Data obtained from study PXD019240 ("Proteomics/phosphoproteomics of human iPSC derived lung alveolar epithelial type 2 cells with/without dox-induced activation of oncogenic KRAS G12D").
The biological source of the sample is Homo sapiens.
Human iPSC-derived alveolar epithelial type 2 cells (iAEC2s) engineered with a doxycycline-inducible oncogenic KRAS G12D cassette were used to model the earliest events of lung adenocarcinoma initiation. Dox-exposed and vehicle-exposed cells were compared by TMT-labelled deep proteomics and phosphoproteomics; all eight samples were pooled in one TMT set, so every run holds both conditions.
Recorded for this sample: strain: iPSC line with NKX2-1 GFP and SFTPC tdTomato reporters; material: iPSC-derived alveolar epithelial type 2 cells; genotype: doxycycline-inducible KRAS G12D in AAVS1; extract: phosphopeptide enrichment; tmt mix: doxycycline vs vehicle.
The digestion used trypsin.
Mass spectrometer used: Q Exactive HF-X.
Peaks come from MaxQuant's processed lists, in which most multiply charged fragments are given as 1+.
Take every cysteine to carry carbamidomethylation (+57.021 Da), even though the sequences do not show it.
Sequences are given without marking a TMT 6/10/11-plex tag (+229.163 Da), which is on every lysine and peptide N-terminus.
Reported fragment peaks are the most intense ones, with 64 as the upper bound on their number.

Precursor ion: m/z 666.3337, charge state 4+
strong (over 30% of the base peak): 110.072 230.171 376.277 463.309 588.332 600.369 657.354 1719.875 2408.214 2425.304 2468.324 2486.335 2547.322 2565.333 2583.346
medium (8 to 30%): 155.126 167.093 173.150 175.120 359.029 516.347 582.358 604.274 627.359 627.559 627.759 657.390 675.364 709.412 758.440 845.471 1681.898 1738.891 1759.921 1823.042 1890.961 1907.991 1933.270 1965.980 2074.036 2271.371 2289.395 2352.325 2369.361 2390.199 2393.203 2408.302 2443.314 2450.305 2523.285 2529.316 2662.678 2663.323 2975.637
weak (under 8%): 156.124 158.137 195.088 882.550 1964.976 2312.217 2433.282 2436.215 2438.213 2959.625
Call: RSDSPENKYS[Phospho]DSTGHSK
ID confidence: moderate
Other possibilities: RSDS[Phospho]PENKYSDSTGHSK (very weak)
Species: Homo sapiens
Measured neutral mass: 2661.306 Da
Ion assignments under the best match: 376.28 y1+ | 463.31 y2+ | 600.37 y3+ | 657.39 y4+ | 758.44 y5+ | 845.47 y6+ | 588.33 b3+ | 675.36 b4+ | 582.36 y3-H2O+ | 657.35 b4-H2O+ | 1719.88 b11-H3PO4+ | 1964.98 b14-H3PO4+ | 110.07 immonium H | 230.17 cleaved tag | 1965.98 b14-H3PO4+ iso1